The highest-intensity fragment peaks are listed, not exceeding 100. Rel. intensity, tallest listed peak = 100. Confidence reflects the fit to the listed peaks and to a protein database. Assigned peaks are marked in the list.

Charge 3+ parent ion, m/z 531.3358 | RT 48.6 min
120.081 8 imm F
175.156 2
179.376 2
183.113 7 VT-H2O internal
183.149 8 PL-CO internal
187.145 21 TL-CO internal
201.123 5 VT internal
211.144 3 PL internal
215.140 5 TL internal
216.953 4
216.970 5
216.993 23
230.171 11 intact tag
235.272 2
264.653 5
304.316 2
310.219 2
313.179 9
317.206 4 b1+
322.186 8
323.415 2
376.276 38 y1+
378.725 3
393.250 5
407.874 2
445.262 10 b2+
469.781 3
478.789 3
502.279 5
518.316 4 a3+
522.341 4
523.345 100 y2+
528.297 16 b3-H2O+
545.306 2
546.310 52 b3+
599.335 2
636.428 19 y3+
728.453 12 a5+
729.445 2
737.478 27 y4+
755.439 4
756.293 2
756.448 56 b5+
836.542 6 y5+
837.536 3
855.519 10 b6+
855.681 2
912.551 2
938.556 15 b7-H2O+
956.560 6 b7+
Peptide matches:
1. (+229.16)-SQTPLVTLFK(+229.16), probability 0.99
Mods: a TMT 6/10/11-plex tag on the N-terminus and a TMT 6/10/11-plex tag on K10
Calculated mass: 1590.9751 Da
Precursor error: +6.6 ppm
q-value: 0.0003
Organism: Rattus norvegicus
Precursor neutral mass: 1590.986 Da
Order taken from the database: P4-L5

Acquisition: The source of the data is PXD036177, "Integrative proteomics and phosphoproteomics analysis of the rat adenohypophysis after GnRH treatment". Organism: Rattus norvegicus. Experimental condition: material: adenohypophysis; multiplexed conditions: negative control and GnRH (gonadorelin) treated. Digested with trypsin. Fragment spectra were generated by HCD and measured on Q Exactive HF.